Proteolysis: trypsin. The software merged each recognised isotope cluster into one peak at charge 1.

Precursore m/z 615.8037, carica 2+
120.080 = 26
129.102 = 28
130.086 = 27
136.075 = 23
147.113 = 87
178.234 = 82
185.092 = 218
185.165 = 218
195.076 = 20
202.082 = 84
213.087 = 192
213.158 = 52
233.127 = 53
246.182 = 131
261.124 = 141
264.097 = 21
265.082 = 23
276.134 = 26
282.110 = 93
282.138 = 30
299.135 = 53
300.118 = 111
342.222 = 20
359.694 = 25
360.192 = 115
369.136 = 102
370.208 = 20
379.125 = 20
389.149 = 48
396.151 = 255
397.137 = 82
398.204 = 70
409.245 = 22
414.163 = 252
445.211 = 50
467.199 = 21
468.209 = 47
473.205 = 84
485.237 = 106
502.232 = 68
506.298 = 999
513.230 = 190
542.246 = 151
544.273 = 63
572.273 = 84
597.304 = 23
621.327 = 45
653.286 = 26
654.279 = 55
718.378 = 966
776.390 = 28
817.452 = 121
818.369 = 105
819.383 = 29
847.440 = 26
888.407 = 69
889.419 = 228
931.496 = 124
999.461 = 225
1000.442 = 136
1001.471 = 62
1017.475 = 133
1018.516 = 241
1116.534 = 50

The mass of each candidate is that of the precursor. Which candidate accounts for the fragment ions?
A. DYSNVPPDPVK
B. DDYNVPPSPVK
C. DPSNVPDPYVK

C, which is DPSNVPDPYVK.

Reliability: firm, 99%
Identified fragments:
129.102 y_1-H2O
130.086 y_1-NH3
136.075 imm(Y)
147.113 y_1
185.092 a_2
195.076 b_2-H2O
202.082 internal SN
213.087 b_2
233.127 internal PY-CO
246.182 y_2
261.124 internal PY
282.110 b_3-H2O
299.135 internal PSN
300.118 b_3
359.694 y_6++
360.192 internal PYV
396.151 b_4-H2O
397.137 b_4-NH3
398.204 internal PSNV
409.245 y_3
414.163 b_4
473.205 internal PDPY
485.237 a_5
506.298 y_4
513.230 b_5
572.273 internal PDPYV
621.327 y_5
718.378 y_6
817.452 y_7
931.496 y_8
1018.516 y_9